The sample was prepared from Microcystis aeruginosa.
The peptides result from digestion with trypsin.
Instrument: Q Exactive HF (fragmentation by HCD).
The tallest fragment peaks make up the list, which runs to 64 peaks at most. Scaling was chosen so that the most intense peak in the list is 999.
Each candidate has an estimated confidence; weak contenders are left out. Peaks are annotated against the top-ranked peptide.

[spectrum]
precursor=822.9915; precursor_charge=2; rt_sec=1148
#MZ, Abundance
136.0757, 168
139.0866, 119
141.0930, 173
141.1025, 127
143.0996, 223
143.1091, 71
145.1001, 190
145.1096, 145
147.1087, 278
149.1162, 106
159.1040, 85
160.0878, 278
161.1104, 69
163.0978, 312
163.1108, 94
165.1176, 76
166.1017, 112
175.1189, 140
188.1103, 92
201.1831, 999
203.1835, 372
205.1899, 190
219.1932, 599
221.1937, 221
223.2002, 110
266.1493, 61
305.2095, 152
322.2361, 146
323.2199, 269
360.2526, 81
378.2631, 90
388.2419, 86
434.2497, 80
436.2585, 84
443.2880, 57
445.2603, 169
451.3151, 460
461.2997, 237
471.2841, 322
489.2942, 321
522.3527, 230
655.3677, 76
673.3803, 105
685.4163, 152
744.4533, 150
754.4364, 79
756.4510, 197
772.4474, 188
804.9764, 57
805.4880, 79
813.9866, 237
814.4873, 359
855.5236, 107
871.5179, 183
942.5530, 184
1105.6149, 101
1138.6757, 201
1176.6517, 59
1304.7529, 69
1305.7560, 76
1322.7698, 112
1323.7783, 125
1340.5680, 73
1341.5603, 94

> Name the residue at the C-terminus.
It is lysine (K).

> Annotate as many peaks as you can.
  136.0757 imm Y
  305.2095 intact tag
  378.2631 a1
  451.3151 y1
  489.2942 b2-H2O
  522.3527 y2
  673.3803 b4-H2O
  685.4163 y3
  756.4510 y4
  772.4474 b5-H2O
  813.9866 precursor-H2O 2+
  814.4873 precursor-NH3 2+
  855.5236 y5
  871.5179 b6-H2O
  942.5530 b7-H2O
  1105.6149 b8-H2O
  1138.6757 y8
  1176.6517 b9-H2O

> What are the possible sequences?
{"(+304.21)-TTPSVVAYAK(+304.21)": 0.99}

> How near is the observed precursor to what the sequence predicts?
By calculation the m/z is 822.9927, which means an error of -1.4 ppm.

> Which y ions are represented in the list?
y1, y2, y3, y4, y5 and y8.